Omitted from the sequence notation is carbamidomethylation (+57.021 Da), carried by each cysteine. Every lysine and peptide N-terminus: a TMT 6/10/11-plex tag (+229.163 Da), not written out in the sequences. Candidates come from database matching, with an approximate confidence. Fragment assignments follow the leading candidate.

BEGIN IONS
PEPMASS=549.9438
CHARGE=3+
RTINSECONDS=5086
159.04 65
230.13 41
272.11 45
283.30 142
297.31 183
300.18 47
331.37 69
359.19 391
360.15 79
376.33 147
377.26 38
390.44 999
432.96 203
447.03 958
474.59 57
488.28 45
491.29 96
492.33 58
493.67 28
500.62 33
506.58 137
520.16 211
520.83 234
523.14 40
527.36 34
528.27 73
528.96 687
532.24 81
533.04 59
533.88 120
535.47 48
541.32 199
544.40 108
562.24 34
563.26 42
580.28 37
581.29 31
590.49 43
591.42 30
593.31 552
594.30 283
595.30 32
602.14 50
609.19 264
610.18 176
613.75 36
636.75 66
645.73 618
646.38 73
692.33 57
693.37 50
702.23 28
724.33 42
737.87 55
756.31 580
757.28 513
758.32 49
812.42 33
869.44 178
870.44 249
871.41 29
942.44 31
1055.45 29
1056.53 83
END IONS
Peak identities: 390.44 [b4 2+], 447.03 [b5 2+], 645.73 [y10 2+], 756.31 [y6], 593.31 [b3], 359.19 [b1], 594.30 [b3 iso1], 609.19 [y5], 520.16 [b6 2+], 297.31 [b3 2+], 869.44 [y7], 360.15 [b1 iso1], 528.27 [y8 2+], 159.04 [imm. W], 1055.45 [y8]
Candidates, best first:
* EPHWLFGTM[Oxidation]ER: 98%
Modifications: oxidation on M9
Elemental formula: C72[13C]4H111N18[15N]O20S
Theoretical neutral mass: 1646.8078 Da
Share of listed intensity explained: 54%
Cleavages seen: 5 of 10
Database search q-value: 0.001
Protein: Choline/ethanolamine kinase (CHKB, Q9Y259)
Position in protein: 184-194
Order not shown by the fragments: P2-H3, G7-R11

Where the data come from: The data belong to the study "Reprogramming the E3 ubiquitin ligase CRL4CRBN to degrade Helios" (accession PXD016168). Sampled organism(s): Homo sapiens. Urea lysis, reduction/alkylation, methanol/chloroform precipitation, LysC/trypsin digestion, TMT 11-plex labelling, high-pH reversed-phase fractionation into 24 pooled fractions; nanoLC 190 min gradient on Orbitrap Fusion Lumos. Sample details: run type: fraction series; strain: Jurkat; material: cells; health: T-cell acute lymphoblastic leukemia cell line; time: 4 hours; tmt channels: vehicle (DMSO) x3, ALV1 1 µM, ALV2 1 µM; fraction: 7. Protease for the digest: trypsin. These are CID spectra acquired on Orbitrap Fusion Lumos. Fragment masses are of low resolution, good to about 0.5 m/z.